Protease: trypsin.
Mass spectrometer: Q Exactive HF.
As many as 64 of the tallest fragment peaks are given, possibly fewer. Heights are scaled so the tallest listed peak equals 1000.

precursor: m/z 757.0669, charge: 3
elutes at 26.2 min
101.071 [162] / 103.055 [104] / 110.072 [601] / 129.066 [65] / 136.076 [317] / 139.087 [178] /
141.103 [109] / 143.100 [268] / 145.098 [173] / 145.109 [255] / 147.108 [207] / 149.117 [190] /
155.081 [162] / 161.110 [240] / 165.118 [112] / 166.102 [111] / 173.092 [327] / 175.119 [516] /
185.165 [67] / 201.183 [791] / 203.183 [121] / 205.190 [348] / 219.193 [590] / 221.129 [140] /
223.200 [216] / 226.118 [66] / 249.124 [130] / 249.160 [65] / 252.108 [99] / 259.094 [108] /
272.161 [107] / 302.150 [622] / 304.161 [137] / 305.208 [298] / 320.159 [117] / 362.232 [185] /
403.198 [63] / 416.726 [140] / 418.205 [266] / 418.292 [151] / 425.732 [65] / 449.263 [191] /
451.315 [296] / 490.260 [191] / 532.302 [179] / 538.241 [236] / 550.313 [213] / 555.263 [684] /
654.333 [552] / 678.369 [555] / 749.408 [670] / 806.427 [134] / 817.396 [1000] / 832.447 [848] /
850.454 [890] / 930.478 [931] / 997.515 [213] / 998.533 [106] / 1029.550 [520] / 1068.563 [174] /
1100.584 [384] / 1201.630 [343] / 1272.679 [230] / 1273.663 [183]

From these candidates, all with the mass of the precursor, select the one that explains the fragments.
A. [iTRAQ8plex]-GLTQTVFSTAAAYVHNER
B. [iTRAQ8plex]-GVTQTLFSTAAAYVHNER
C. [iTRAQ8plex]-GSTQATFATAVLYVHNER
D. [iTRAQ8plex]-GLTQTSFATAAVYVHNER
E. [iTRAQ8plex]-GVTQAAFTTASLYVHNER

[iTRAQ8plex]-GSTQATFATAVLYVHNER, listed as C. Matching b and y ions: 7 for A, 7 for B, 19 for C, 7 for D and 8 for E.

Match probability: 0.99
Fragment matches:
- immonium Q, 101.07
- immonium H, 110.07
- immonium Y, 136.08
- int AT-28, 145.10
- int AT-18, 155.08
- int AT, 173.09
- y1, 175.12
- int TF-28, 221.13
- int TF, 249.12
- int HN, 252.11
- int TAV, 272.16
- int ATF-18, 302.15
- y2, 304.16
- int ATF, 320.16
- b1, 362.23
- y3, 418.21
- b2, 449.26
- b3-18, 532.30
- y4-17, 538.24
- b3, 550.31
- y4, 555.26
- y5, 654.33
- b4, 678.37
- b5, 749.41
- y6, 817.40
- b6-18, 832.45
- b6, 850.45
- y7, 930.48
- b7, 997.52
- y8, 1029.55
- b8, 1068.56
- y9, 1100.58
- y10, 1201.63
- y11, 1272.68